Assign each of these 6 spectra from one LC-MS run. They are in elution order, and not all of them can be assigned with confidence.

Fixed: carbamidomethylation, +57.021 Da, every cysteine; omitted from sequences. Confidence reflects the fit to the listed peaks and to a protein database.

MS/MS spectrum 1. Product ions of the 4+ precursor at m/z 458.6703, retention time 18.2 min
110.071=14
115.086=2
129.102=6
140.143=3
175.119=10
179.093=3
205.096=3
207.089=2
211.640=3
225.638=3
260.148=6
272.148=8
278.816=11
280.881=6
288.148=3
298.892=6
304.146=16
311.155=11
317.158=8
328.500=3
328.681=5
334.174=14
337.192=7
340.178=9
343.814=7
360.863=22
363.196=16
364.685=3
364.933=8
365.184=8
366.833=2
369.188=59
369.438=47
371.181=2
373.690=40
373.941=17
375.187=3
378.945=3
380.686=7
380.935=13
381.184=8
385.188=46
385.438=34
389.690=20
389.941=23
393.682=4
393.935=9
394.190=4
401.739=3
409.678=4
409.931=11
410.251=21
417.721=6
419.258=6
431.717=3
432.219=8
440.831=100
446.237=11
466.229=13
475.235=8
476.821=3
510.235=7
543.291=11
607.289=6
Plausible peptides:
- RRHS[+79.9663]HS[+79.9663]HS[+79.9663]PM[+15.9949]STR (leaning)
Peak identities:
110.071=14 "H immonium"
115.086=2 "?"
129.102=6 "?"
140.143=3 "?"
175.119=10 "y1"
179.093=3 "?"
205.096=3 "?"
207.089=2 "?"
211.640=3 "?"
225.638=3 "b3^2"
260.148=6 "b4-H3PO4^2"
272.148=8 "y5-CH4SO^2"
278.816=11 "?"
280.881=6 "?"
288.148=3 "?"
298.892=6 "?"
304.146=16 "y5^2"
311.155=11 "?"
317.158=8 "?"
328.500=3 "?"
328.681=5 "b5-H3PO4^2"
334.174=14 "?"
337.192=7 "?"
340.178=9 "?"
343.814=7 "?"
360.863=22 "?"
363.196=16 "y3"
364.685=3 "?"
364.933=8 "?"
365.184=8 "?"
366.833=2 "?"
369.188=59 "?"
369.438=47 "?"
371.181=2 "?"
373.690=40 "?"
373.941=17 "?"
375.187=3 "?"
378.945=3 "?"
380.686=7 "?"
380.935=13 "?"
381.184=8 "?"
385.188=46 "?"
385.438=34 "?"
389.690=20 "?"
389.941=23 "?"
393.682=4 "?"
393.935=9 "?"
394.190=4 "?"
401.739=3 "?"
409.678=4 "?"
409.931=11 "?"
410.251=21 "?"
417.721=6 "?"
419.258=6 "?"
431.717=3 "?"
432.219=8 "?"
440.831=100 "?"
446.237=11 "y4-CH4SO"
466.229=13 "?"
475.235=8 "?"
476.821=3 "?"
510.235=7 "y4"
543.291=11 "y5-CH4SO"
607.289=6 "y5"

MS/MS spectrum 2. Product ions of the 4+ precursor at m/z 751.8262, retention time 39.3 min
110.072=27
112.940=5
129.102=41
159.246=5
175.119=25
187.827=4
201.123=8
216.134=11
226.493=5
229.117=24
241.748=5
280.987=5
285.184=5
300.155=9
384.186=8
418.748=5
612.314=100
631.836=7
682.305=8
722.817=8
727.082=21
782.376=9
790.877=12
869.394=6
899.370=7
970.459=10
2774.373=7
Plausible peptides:
- IDASKNEEDEGHSNSS[+79.9663]PRHSEAATAQR selected as M+1 (tentative)
Peak identities:
110.072=27 "H immonium"
112.940=5 "?"
129.102=41 "?"
159.246=5 "?"
175.119=25 "y1"
187.827=4 "?"
201.123=8 "a2"
216.134=11 "int SK"
226.493=5 "?"
229.117=24 "b2"
241.748=5 "?"
280.987=5 "?"
285.184=5 "?"
300.155=9 "b3"
384.186=8 "?"
418.748=5 "?"
612.314=100 "y11^2"
631.836=7 "?"
682.305=8 "?"
722.817=8 "?"
727.082=21 "parent-H3PO4^4"
782.376=9 "?"
790.877=12 "y15-H3PO4^2"
869.394=6 "b8-H2O"
899.370=7 "?"
970.459=10 "y9"
2774.373=7 "?"

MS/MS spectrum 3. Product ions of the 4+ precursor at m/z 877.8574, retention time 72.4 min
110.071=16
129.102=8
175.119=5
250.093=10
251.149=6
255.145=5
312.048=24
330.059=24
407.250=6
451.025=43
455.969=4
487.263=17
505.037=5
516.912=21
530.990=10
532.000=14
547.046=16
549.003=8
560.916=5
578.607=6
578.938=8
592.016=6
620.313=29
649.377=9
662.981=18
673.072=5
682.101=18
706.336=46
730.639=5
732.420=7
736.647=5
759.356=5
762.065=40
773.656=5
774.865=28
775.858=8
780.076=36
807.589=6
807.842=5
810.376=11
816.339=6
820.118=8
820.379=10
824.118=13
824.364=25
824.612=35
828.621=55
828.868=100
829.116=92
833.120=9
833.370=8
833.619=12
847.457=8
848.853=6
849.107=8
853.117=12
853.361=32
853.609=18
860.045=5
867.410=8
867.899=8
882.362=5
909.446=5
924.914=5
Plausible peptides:
- LHRIET[+79.9663]DEEES[+79.9663]CDNAHGDANQPARDSQPR selected as M+1 (fairly confident)
Mods: phosphorylation on T6 and phosphorylation on S11; Theoretical neutral mass: 3506.3944 Da; Bond coverage: 11 of 28; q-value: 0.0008
Peak identities:
110.071=16 "H immonium"
129.102=8 "?"
175.119=5 "y1"
250.093=10 "?"
251.149=6 "b2"
255.145=5 "y2-NH3"
312.048=24 "?"
330.059=24 "?"
407.250=6 "b3"
451.025=43 "?"
455.969=4 "?"
487.263=17 "y4"
505.037=5 "?"
516.912=21 "y14^3"
530.990=10 "?"
532.000=14 "?"
547.046=16 "?"
549.003=8 "?"
560.916=5 "?"
578.607=6 "y16^3"
578.938=8 "y16^3 iso1"
592.016=6 "?"
620.313=29 "y11^2"
649.377=9 "b5"
662.981=18 "?"
673.072=5 "?"
682.101=18 "?"
706.336=46 "y13^2"
730.639=5 "?"
732.420=7 "b6-H3PO4"
736.647=5 "?"
759.356=5 "?"
762.065=40 "?"
773.656=5 "?"
774.865=28 "y14^2"
775.858=8 "?"
780.076=36 "?"
807.589=6 "?"
807.842=5 "?"
810.376=11 "y15^2"
816.339=6 "?"
820.118=8 "?"
820.379=10 "?"
824.118=13 "?"
824.364=25 "?"
824.612=35 "?"
828.621=55 "?"
828.868=100 "?"
829.116=92 "?"
833.120=9 "?"
833.370=8 "?"
833.619=12 "?"
847.457=8 "?"
848.853=6 "?"
849.107=8 "?"
853.117=12 "parent-H3PO4^4"
853.361=32 "parent-H3PO4^4 iso1"
853.609=18 "parent-H3PO4^4 iso2"
860.045=5 "?"
867.410=8 "y16^2"
867.899=8 "?"
882.362=5 "?"
909.446=5 "y8-NH3"
924.914=5 "y17^2"

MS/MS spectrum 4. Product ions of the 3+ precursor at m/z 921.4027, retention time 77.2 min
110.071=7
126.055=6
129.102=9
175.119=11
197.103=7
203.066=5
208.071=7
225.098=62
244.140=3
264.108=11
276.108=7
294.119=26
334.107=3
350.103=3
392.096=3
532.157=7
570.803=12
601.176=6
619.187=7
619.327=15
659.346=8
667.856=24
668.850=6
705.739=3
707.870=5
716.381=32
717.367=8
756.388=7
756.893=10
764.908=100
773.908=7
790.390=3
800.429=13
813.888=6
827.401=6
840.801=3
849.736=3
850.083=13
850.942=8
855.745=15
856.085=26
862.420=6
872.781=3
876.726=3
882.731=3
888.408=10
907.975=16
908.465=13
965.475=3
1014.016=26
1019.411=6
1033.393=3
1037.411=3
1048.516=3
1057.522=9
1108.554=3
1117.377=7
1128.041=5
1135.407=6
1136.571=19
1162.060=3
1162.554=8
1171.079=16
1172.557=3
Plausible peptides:
- SHS[+79.9663]GTSPDNTAPPPPPPRPQPSHS[+79.9663]R selected as M+1 (leaning)
- SHS[+79.9663]GTSPDNTAPPPPPPRPQPS[+79.9663]HSR selected as M+1 (doubtful)
Peak identities (first sequence):
110.071=7 "H immonium"
126.055=6 "?"
129.102=9 "?"
175.119=11 "y1"
197.103=7 "a2"
203.066=5 "?"
208.071=7 "?"
225.098=62 "b2"
244.140=3 "y2-H3PO4"
264.108=11 "?"
276.108=7 "?"
294.119=26 "b3-H3PO4"
334.107=3 "?"
350.103=3 "?"
392.096=3 "b3"
532.157=7 "b5-H2O"
570.803=12 "y10-H3PO4^2"
601.176=6 "?"
619.187=7 "b6-H2O"
619.327=15 "y11-H3PO4^2"
659.346=8 "?"
667.856=24 "y12-H3PO4^2"
668.850=6 "?"
705.739=3 "?"
707.870=5 "?"
716.381=32 "y13-H3PO4^2"
717.367=8 "?"
756.388=7 "?"
756.893=10 "?"
764.908=100 "y14-H3PO4^2"
773.908=7 "?"
790.390=3 "y7-H3PO4"
800.429=13 "y15-H3PO4^2"
813.888=6 "?"
827.401=6 "?"
840.801=3 "?"
849.736=3 "?"
850.083=13 "?"
850.942=8 "?"
855.745=15 "?"
856.085=26 "?"
862.420=6 "?"
872.781=3 "?"
876.726=3 "?"
882.731=3 "?"
888.408=10 "parent-H3PO4^3"
907.975=16 "y17-H3PO4^2"
908.465=13 "?"
965.475=3 "?"
1014.016=26 "y19-H3PO4^2"
1019.411=6 "?"
1033.393=3 "?"
1037.411=3 "?"
1048.516=3 "?"
1057.522=9 "y20-H3PO4^2"
1108.554=3 "?"
1117.377=7 "?"
1128.041=5 "?"
1135.407=6 "b11"
1136.571=19 "y22-H3PO4^2"
1162.060=3 "?"
1162.554=8 "?"
1171.079=16 "?"
1172.557=3 "?"

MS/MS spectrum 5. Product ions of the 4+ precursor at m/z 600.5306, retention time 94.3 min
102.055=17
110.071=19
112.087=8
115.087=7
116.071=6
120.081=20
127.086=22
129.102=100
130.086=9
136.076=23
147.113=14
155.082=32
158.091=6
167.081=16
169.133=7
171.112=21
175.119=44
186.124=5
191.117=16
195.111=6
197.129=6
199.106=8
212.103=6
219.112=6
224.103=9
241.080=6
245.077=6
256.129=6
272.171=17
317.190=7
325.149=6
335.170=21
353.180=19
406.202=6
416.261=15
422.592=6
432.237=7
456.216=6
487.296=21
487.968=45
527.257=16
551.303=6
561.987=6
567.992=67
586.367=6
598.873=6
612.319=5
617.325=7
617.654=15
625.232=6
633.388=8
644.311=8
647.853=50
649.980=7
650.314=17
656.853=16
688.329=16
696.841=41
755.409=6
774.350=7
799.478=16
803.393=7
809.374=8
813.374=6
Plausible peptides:
- PGPTPSGTNVGS[+79.9663]SGRS[+79.9663]PSKAVAAR selected as M+1 (tentative)
- PGPTPSGTNVGSS[+79.9663]GRS[+79.9663]PSKAVAAR selected as M+1 (doubtful)
- PGPTPSGTNVGS[+79.9663]S[+79.9663]GRSPSKAVAAR selected as M+1 (doubtful)
Peak identities (first sequence):
102.055=17 "?"
110.071=19 "?"
112.087=8 "R-NH3 immonium"
115.087=7 "?"
116.071=6 "?"
120.081=20 "?"
127.086=22 "a2"
129.102=100 "?"
130.086=9 "?"
136.076=23 "?"
147.113=14 "?"
155.082=32 "b2"
158.091=6 "y1-NH3"
167.081=16 "?"
169.133=7 "?"
171.112=21 "?"
175.119=44 "y1"
186.124=5 "?"
191.117=16 "?"
195.111=6 "?"
197.129=6 "?"
199.106=8 "?"
212.103=6 "?"
219.112=6 "?"
224.103=9 "?"
241.080=6 "?"
245.077=6 "?"
256.129=6 "int GPT"
272.171=17 "?"
317.190=7 "y3"
325.149=6 "?"
335.170=21 "b4-H2O"
353.180=19 "b4"
406.202=6 "?"
416.261=15 "y4"
422.592=6 "?"
432.237=7 "?"
456.216=6 "?"
487.296=21 "y5"
487.968=45 "?"
527.257=16 "?"
551.303=6 "?"
561.987=6 "?"
567.992=67 "?"
586.367=6 "?"
598.873=6 "?"
612.319=5 "?"
617.325=7 "?"
617.654=15 "?"
625.232=6 "?"
633.388=8 "?"
644.311=8 "?"
647.853=50 "?"
649.980=7 "?"
650.314=17 "?"
656.853=16 "?"
688.329=16 "?"
696.841=41 "y14-H3PO4^2"
755.409=6 "?"
774.350=7 "?"
799.478=16 "y8"
803.393=7 "y16-H3PO4^2"
809.374=8 "b9"
813.374=6 "?"

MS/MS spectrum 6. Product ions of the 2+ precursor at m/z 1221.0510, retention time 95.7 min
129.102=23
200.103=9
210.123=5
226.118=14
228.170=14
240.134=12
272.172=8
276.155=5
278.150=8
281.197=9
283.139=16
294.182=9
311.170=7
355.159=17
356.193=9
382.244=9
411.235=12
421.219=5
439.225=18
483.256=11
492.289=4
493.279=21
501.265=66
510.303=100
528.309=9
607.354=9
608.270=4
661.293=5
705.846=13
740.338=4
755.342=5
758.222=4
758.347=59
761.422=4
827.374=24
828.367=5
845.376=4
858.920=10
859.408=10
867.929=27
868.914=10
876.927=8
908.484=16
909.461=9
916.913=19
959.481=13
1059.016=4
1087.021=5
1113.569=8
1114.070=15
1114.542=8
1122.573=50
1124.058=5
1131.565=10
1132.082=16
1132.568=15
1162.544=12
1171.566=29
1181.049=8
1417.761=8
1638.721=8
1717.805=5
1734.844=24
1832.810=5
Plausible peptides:
- VKAQT[+79.9663]PPGPSLSGSKS[+79.9663]PCPQEK selected as M+1 (leaning)
- VKAQT[+79.9663]PPGPSLSGS[+79.9663]KSPCPQEK selected as M+1 (doubtful)
Peak identities (first sequence):
129.102=23 "y1-H2O"
200.103=9 "int AQ"
210.123=5 "?"
226.118=14 "int PQ"
228.170=14 "b2"
240.134=12 "?"
272.172=8 "?"
276.155=5 "y2"
278.150=8 "?"
281.197=9 "b3-H2O"
283.139=16 "?"
294.182=9 "?"
311.170=7 "?"
355.159=17 "int PQE"
356.193=9 "?"
382.244=9 "?"
411.235=12 "?"
421.219=5 "?"
439.225=18 "?"
483.256=11 "y4-H2O"
492.289=4 "?"
493.279=21 "?"
501.265=66 "y4"
510.303=100 "b5-H3PO4"
528.309=9 "?"
607.354=9 "b6-H3PO4"
608.270=4 "b5"
661.293=5 "y5"
705.846=13 "?"
740.338=4 "y6-H2O"
755.342=5 "?"
758.222=4 "?"
758.347=59 "y6"
761.422=4 "b8-H3PO4"
827.374=24 "y7-H3PO4"
828.367=5 "?"
845.376=4 "?"
858.920=10 "?"
859.408=10 "b8"
867.929=27 "y17-H3PO4^2"
868.914=10 "?"
876.927=8 "?"
908.484=16 "?"
909.461=9 "?"
916.913=19 "y17^2"
959.481=13 "?"
1059.016=4 "?"
1087.021=5 "?"
1113.569=8 "?"
1114.070=15 "?"
1114.542=8 "?"
1122.573=50 "?"
1124.058=5 "?"
1131.565=10 "?"
1132.082=16 "?"
1132.568=15 "?"
1162.544=12 "?"
1171.566=29 "parent-H3PO4^2"
1181.049=8 "?"
1417.761=8 "b15-H3PO4"
1638.721=8 "y15"
1717.805=5 "?"
1734.844=24 "y17-H3PO4"
1832.810=5 "y17"

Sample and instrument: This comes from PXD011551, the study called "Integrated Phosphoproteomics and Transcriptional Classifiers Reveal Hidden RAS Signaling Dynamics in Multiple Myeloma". The sample was taken from Homo sapiens. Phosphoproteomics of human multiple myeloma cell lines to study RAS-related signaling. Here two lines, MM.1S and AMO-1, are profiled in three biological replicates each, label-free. Sample conditions: health: multiple myeloma; strain: AMO-1; extract: phosphopeptide enrichment (Fe3+-IMAC). Proteolytic enzyme: trypsin. Run on Q Exactive Plus, fragmented with HCD.